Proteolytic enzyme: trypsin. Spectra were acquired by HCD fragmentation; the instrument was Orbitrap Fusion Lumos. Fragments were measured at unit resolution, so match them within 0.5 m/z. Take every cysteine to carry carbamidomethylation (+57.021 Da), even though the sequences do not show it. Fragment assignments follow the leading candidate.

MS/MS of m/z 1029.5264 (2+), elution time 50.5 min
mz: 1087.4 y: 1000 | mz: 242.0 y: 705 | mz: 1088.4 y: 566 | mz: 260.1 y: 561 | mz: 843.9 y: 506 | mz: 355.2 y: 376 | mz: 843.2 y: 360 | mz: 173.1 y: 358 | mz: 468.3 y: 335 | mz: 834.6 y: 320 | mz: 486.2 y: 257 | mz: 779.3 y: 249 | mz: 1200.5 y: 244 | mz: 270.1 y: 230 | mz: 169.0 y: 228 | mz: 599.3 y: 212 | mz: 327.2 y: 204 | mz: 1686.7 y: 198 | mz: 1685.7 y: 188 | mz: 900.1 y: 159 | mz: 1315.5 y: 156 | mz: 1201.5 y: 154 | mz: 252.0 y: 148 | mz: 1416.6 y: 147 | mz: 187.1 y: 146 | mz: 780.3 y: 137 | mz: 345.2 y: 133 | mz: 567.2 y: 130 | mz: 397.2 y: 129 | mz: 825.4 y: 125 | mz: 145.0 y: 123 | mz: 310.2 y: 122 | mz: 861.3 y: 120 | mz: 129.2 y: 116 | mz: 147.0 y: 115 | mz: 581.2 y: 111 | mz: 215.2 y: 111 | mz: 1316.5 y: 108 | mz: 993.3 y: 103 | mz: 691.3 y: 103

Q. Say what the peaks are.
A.
145.0  a2
147.0  y1
173.1  b2
242.0  b3-18
260.1  b3
310.2  y2
345.2  a4
355.2  b4-18
397.2  y3
468.3  y4
567.2  y5
834.6  y15-18^2+
843.9  y15^2+
861.3  y7
900.1  y16^2+
1087.4  y9
1088.4  y9 iso1
1200.5  y10
1201.5  y10 iso1
1315.5  y11
1316.5  y11 iso1
1416.6  y12
1685.7  y15
1686.7  y15 iso1

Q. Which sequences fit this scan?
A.
  TASLPATTDLPEFFVASYK [high, 99%]

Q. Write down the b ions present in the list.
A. b2 and b3.

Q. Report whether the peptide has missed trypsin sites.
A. Count: 0.

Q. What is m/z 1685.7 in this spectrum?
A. m/z 1685.7 is labelled y15, which refers to the last 15 residues (PATTDLPEFFVASYK), charge 1+.